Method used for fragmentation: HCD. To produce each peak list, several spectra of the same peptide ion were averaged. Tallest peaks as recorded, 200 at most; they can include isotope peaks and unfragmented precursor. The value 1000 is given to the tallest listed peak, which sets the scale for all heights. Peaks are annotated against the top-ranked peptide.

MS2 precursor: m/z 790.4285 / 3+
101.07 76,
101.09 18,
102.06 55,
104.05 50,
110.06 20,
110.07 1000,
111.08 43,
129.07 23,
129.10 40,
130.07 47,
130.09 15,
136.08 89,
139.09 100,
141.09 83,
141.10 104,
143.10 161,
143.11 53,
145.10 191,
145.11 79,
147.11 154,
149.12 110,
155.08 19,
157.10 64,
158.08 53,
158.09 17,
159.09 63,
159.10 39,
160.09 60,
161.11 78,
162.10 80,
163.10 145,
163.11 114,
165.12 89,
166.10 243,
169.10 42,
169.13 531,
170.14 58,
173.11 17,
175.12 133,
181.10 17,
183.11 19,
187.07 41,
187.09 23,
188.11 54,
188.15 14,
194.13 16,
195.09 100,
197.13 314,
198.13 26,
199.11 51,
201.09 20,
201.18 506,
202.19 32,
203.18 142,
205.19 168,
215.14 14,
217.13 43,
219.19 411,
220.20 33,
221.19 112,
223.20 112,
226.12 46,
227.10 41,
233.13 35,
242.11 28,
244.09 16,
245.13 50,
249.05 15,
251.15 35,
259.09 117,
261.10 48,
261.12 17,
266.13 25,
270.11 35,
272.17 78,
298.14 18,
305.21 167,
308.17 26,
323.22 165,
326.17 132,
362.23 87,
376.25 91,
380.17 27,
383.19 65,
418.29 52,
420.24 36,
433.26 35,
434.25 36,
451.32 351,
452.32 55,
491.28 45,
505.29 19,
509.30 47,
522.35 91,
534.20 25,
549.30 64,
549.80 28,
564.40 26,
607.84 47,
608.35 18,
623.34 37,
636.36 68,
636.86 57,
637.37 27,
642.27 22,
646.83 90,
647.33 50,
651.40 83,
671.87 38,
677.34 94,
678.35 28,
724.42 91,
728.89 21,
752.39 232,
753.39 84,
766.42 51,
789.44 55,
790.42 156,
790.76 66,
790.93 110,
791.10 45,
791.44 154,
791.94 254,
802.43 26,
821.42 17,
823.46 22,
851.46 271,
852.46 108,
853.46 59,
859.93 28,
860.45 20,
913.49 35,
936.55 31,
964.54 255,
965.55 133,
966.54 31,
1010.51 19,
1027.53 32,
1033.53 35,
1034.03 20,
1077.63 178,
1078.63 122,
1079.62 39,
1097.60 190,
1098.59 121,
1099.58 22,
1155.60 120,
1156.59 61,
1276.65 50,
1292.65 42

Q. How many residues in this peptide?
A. Number of residues: 17.

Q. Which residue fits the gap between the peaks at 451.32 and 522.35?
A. Difference 71.03, in line with alanine (A) (residue mass 71.04).

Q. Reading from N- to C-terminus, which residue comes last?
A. Lysine, symbol K.

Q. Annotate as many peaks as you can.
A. 451.32 y1; 522.35 y2; 651.40 y3; 766.42 y4; 913.49 y5; 1027.53 y6; 1155.60 y8; 1292.65 y9; 646.83 y9 2+; 362.23 b1; 509.30 b2; 623.34 b4; 752.39 b5; 851.46 b6; 964.54 b7; 1077.63 b8; 607.84 b9 2+; 636.36 b10 2+; 671.87 b11 2+; 728.89 b12 2+; 802.43 b13 2+; 859.93 b14 2+; 1010.51 y6-NH3; 823.46 a6; 936.55 a7; 790.42 p 3+; 244.09 internal GGE; 266.13 internal HGA; 308.17 internal LHG; 380.17 internal HGAN; 102.06 Imm-E; 110.07 Imm-H; 305.21 whole tag; 111.08 Imm-H 13C; 452.32 y1 13C; 608.35 b9 2+ 13C; 636.86 b10 2+ 13C; 637.37 b10 2+ 13C2; 647.33 y9 2+ 13C; 753.39 b5 13C; 790.76 p 3+ 13C; 791.10 p 3+ 13C2; 852.46 b6 13C; 853.46 b6 13C2; 860.45 b14 2+ 13C; 965.55 b7 13C; 1078.63 b8 13C; 1079.62 b8 13C2; 1156.59 y8 13C

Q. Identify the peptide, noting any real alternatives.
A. [iTRAQ8plex]-GFGGEVLLHGANFDEAK[iTRAQ8plex]
Estimated probability: 99%
Other possibilities: none